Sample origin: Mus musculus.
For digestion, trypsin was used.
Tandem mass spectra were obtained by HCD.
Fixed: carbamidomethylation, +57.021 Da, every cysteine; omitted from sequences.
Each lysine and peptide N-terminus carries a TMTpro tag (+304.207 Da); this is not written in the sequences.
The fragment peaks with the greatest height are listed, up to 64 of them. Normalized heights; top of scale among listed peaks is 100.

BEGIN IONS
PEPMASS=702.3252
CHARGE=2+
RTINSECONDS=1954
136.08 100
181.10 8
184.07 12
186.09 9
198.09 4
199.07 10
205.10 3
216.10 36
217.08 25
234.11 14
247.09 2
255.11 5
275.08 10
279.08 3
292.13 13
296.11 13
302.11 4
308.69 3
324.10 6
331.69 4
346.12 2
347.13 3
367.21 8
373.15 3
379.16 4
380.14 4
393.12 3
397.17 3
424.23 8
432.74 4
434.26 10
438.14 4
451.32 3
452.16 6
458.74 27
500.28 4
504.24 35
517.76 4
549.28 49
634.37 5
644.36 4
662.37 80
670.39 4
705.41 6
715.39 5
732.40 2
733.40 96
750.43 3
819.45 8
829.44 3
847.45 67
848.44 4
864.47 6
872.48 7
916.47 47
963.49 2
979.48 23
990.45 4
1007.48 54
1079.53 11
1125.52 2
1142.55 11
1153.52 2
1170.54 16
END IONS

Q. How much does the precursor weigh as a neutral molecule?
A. 1402.636 Da, obtained as 2 × (m/z − 1.00728).

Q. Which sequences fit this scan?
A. EDLANCYQS (secure)

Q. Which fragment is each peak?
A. {"234.11": "y2 +QS", "397.17": "y3 +Y", "434.26": "b1 +E", "549.28": "b2 +D", "662.37": "b3 +L", "733.40": "b4 +A", "847.45": "b5 +N", "1007.48": "b6 +C", "1170.54": "b7 +Y", "216.10": "y2-H2O", "217.08": "y2-NH3", "379.16": "y3-H2O", "380.14": "y3-NH3", "644.36": "b3-H2O", "715.39": "b4-H2O", "829.44": "b5-H2O", "990.45": "b6-NH3", "1153.52": "b7-NH3", "634.37": "a3", "705.41": "a4", "819.45": "a5", "979.48": "a6", "1142.55": "a7", "186.09": "internal AN", "247.09": "internal NC-CO", "275.08": "internal NC", "292.13": "internal YQ", "296.11": "internal CY-CO", "324.10": "internal CY", "346.12": "internal ANC", "438.14": "internal NCY", "452.16": "internal CYQ", "136.08": "imm Y"}

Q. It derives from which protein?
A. ADP-ribose glycohydrolase MACROD2 (Macrod2, Q3UYG8), residues 159 to 167.

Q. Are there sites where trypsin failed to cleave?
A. No missed cleavages.